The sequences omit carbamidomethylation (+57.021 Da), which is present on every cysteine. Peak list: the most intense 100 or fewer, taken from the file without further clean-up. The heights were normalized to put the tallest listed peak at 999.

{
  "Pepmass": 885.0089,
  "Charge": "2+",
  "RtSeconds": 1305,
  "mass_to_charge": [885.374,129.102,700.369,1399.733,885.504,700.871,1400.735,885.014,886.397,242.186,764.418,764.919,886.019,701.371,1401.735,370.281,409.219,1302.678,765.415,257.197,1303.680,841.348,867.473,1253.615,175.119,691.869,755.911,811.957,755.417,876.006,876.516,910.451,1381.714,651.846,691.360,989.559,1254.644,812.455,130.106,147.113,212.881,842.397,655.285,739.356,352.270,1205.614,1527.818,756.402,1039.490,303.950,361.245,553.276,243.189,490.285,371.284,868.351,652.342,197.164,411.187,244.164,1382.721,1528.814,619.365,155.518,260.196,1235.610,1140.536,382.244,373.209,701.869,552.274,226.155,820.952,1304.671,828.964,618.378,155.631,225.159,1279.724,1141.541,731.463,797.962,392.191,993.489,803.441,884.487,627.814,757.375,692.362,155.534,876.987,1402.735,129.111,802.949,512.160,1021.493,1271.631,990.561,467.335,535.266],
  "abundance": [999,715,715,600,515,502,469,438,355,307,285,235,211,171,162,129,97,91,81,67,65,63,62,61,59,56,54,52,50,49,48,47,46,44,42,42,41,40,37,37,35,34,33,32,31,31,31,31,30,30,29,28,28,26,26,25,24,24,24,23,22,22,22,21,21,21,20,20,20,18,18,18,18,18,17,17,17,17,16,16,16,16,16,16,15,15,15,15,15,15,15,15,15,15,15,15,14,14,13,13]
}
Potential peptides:
* LKKPPTDEELKETIK (prob. 99%)
Mods: none
Calculated mass: 1767.9982 Da
Mass error: +2.8 ppm
Intensity explained: 60%
Bond coverage: 11 of 14
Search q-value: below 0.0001
Source protein: Protein DEK (DEK, P35659)
Protein's organism: Homo sapiens
Measured neutral mass: 1768.003 Da
Order not shown by the fragments: L1-K2, T6-D7
Fragment ions: 129.10 y1-H2O+ | 130.11 y1-H2O+ iso1 | 147.11 y1+ | 225.16 b2-NH3+ | 226.16 int. KP | 242.19 b2+ | 243.19 b2+ iso1 | 257.20 int. KK | 260.20 y2+ | 352.27 b3-H2O+ | 361.25 y3+ | 370.28 b3+ | 371.28 b3+ iso1 | 411.19 int. PPTD | 467.34 b4+ | 490.29 y4+ | 618.38 y5+ | 651.85 y11++ | 652.34 y11++ iso1 | 691.36 y12-H2O++ | 691.87 y12-NH3++ | 700.37 y12++ | 700.87 y12++ iso1 | 701.37 y12++ iso2 | 701.87 y12++ iso3 | 731.46 y6+ | 755.42 b13++ | 755.91 y13-NH3++ | 764.42 y13++ | 764.92 y13++ iso1 | 765.42 y13++ iso2 | 802.95 b14-H2O++ | 811.96 b14++ | 812.46 b14++ iso1 | 876.01 precursor-H2O++ | 989.56 y8+ | 990.56 y8+ iso1 | 1205.61 y10+ | 1279.72 b11+ | 1302.68 y11+ | 1303.68 y11+ iso1 | 1381.71 y12-H2O+ | 1382.72 y12-H2O+ iso1 | 1399.73 y12+ | 1400.74 y12+ iso1 | 1401.74 y12+ iso2 | 1402.74 y12+ iso3 | 1527.82 y13+ | 1528.81 y13+ iso1

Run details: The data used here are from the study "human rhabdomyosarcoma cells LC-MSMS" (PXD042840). The sample was obtained from Homo sapiens. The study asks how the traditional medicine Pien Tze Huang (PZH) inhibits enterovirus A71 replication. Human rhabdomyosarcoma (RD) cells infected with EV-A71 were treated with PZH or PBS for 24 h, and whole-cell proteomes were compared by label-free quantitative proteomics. Cells lysed in 8 M urea, reduced, alkylated with iodoacetamide, trypsin digested, C18 desalted; nanoLC on C18 column, Q Exactive HF-X, positive DDA top 40 HCD, m/z 350-1500, label-free. Sample details: run type: blank. Protease: trypsin. The fragments were produced by HCD.